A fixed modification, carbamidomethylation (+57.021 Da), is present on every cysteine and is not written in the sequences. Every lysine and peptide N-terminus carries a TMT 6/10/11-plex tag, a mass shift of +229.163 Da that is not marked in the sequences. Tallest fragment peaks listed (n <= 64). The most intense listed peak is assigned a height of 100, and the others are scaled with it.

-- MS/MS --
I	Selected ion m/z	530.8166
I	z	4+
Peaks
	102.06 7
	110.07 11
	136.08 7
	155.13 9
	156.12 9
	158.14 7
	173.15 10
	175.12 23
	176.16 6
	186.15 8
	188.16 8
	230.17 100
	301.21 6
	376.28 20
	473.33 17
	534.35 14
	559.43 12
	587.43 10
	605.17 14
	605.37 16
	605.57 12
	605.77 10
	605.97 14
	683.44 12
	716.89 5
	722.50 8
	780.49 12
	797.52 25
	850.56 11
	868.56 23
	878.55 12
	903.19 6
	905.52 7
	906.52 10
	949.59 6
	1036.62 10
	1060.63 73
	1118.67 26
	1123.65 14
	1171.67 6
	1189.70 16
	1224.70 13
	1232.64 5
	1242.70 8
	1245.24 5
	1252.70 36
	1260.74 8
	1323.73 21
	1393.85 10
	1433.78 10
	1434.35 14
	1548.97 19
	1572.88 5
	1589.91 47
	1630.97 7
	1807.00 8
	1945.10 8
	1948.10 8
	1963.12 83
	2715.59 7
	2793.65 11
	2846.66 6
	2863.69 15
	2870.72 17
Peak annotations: y1 +R = 175.12 | y5 = 797.52 | y6 +A = 868.56 | y9 +SSE = 1171.67 | y10 +A = 1242.70 | b1 +K = 587.43 | b3 +YQ = 878.55 | b4 +A = 949.59 | b5 +S = 1036.62 | b6 +S = 1123.65 | b7 +E = 1252.70 | b8 +A = 1323.73 | y4-17 = 683.44 | y5-17 = 780.49 | y10-18 = 1224.70 | a1 = 559.43 | a2 = 722.50 | a3 = 850.56 | precursor(2+) = 1060.63 | immonium E = 102.06 | immonium Y = 136.08 | whole tag = 230.17
Assignment: KYQASSEAPPAKR - secure, 99%
Molecular formula: C86[13C]12H161N22[15N]3O26; Precursor error: +0.7 ppm; Explained intensity: 45%; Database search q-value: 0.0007; Protein's organism: Homo sapiens

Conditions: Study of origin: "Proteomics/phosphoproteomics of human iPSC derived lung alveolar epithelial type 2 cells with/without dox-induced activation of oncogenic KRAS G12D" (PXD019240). This sample is of Homo sapiens origin. Sample conditions: strain: iPSC line with NKX2-1 GFP and SFTPC tdTomato reporters; material: iPSC-derived alveolar epithelial type 2 cells; genotype: doxycycline-inducible KRAS G12D in AAVS1; extract: whole proteome; tmt mix: doxycycline vs vehicle. The digest was prepared with trypsin. MS used: Q Exactive HF-X. These are deconvoluted peaks, so an ion of higher charge, the precursor included, can appear at its 1+ m/z.